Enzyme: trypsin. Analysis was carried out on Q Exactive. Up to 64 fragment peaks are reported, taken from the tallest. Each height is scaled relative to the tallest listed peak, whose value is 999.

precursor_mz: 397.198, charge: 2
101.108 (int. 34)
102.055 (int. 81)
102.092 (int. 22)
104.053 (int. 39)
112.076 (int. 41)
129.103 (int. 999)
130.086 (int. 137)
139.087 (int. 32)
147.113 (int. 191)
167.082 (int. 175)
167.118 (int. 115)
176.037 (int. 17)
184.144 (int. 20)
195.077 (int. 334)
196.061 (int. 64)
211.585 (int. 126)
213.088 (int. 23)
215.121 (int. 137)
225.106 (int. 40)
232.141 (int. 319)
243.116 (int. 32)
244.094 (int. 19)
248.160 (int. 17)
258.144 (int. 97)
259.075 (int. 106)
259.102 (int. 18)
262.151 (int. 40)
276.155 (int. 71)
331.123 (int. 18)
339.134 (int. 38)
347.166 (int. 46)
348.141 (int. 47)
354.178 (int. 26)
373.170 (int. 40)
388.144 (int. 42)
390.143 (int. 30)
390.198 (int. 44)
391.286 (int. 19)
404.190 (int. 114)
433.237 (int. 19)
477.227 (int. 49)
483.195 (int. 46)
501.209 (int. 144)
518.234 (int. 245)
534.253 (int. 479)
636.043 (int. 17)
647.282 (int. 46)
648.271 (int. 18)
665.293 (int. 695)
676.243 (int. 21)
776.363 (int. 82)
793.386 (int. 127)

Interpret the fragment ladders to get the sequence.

Charge 2+ and m/z 397.198 put the neutral mass of the precursor at 792.381 Da.

y ladder, starting at 19.018 for water plus a proton, read from the C-terminus:
y1 147.113: +128.095 = K
y2 276.155: +129.042 = E
y3 390.198: +114.043 = N
y4 477.227: +87.029 = S
y5 534.253: +57.026 = G
y6 665.293: +131.040 = M
Going from the last y ion to the whole peptide (MH+): 128.10 = K

The b series is read from the N-terminus and starts from a proton (1.007):
b? 518.234: +517.227 = residues left unassigned
b? 647.282: +129.048 = E
From the last b ion to the whole peptide (MH+, less water): 128.10 = K

Matched peptide: KMGSNEK. Calculated mass: 792.380 Da.

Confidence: very high, 99%
Peak assignments: y1 +K at 147.113, y2 +E at 276.155, y3 +N at 390.198, y4 +S at 477.227, y5 +G at 534.253, y6 +M at 665.293, b5 at 518.234, b6 +E at 647.282, y1-H2O at 129.103, y1-NH3 at 130.086, y2-H2O at 258.144, y3-NH3 at 373.170, y6-NH3 at 648.271, b2-NH3 at 243.116, b5-NH3 at 501.209, a1 at 101.108, prec at 793.386, int. NE at 244.094, int. GSN at 259.102, int. SNE at 331.123, int. GSNE at 388.144, int. MGSN at 390.143, immonium E at 102.055, immonium M at 104.053